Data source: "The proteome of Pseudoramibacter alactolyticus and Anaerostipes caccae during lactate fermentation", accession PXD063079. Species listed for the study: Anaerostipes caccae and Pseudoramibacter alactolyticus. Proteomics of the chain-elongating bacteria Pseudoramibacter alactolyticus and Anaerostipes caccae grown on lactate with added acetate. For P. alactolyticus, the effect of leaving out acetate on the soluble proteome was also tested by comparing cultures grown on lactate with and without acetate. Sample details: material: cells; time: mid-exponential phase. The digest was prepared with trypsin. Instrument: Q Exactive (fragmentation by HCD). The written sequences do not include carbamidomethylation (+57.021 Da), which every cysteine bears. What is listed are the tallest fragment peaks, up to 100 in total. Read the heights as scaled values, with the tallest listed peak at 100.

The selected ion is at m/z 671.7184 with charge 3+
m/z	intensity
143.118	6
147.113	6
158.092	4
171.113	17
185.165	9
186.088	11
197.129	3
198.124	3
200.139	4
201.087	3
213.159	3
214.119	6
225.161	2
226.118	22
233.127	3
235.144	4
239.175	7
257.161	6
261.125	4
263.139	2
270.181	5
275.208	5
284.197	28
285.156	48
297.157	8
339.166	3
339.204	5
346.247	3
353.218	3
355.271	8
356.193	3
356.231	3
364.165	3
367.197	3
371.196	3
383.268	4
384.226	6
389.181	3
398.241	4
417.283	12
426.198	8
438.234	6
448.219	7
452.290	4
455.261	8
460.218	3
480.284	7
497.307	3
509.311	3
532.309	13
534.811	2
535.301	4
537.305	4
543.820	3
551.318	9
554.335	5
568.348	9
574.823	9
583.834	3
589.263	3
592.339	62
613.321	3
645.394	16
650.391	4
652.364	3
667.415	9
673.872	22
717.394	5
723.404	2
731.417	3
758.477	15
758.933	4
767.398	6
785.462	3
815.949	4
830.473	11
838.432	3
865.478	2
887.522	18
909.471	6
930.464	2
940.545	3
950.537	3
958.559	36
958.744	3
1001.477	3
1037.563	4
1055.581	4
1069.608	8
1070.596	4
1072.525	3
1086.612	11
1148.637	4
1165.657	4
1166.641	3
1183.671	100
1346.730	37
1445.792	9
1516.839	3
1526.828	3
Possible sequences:
1. IGLVNAVYPQAELLDAAKK (0.99)
Modifications: none
Calculated mass: 2012.1306 Da
Share of listed intensity explained: 82%
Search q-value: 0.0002
Order not shown by the fragments: none
Identified fragments: {"a2": 143.118, "y1": 147.113, "NA-CO internal": 158.092, "b2": 171.113, "LV-CO internal": 185.165, "NA internal": 186.088, "PQ-CO internal": 198.124, "AK internal": 200.139, "AE internal": 201.087, "LV internal": 213.159, "VN internal": 214.119, "PQ internal": 226.118, "YP-CO internal": 233.127, "VY-CO internal": 235.144, "YP internal": 261.125, "VY internal": 263.139, "GLV internal": 270.181, "y2": 275.208, "b3": 284.197, "VNA internal": 285.156, "PQA internal": 297.157, "y3": 346.247, "a4": 355.271, "LDAA internal": 371.196, "b4": 383.268, "GLVN internal": 384.226, "YPQ internal": 389.181, "LVNA internal": 398.241, "y4": 417.283, "PQAE internal": 426.198, "NAVY internal": 448.219, "YPQA internal": 460.218, "b5-NH3": 480.284, "b5": 497.307, "y5": 532.309, "y10-H2O++": 534.811, "y10-NH3++": 535.301, "b6-NH3": 551.318, "b6": 568.348, "y11++": 592.339, "y6": 645.394, "b7-NH3": 650.391, "PQAELL internal": 652.364, "b7": 667.415, "y12++": 673.872, "y13++": 723.404, "y7": 758.477, "y14++": 758.933, "y15++": 815.949, "b8": 830.473, "y16++": 865.478, "y8": 887.522, "y9-H2O": 940.545, "y18++": 950.537, "y9": 958.559, "b10": 1055.581, "y10": 1086.612, "y11-H2O": 1165.657, "y11-NH3": 1166.641, "y11": 1183.671, "y12": 1346.730, "y13": 1445.792, "y14": 1516.839}